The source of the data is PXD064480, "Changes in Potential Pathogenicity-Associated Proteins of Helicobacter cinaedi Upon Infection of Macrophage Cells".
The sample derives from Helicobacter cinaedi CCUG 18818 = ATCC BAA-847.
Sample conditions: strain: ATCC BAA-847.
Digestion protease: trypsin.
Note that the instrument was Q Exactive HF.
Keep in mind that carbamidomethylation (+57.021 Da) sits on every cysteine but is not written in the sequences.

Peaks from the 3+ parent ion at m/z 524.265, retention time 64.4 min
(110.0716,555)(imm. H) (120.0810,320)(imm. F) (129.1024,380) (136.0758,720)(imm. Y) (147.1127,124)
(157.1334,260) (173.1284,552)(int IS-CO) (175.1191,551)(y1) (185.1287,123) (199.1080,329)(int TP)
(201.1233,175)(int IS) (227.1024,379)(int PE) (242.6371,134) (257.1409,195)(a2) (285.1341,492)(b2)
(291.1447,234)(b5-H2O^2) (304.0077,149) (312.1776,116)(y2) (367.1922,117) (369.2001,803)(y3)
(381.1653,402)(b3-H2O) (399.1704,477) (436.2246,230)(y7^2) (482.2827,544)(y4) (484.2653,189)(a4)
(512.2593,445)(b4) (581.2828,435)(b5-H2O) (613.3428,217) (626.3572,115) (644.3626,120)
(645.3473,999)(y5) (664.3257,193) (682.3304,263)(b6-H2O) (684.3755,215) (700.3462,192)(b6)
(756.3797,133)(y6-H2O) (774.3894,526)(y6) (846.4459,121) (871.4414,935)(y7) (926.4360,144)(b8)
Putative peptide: HFNISTPEYLGHR (0.99)
Modifications: none; Calculated mass: 1569.7688 Da; Share of listed intensity explained: 80%; Backbone bonds with an ion: 9 of 12; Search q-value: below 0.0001; From protein: Chemotaxis phosphatase CheX-like domain-containing protein (HCBAA847_1806, A0AAI8QGU3)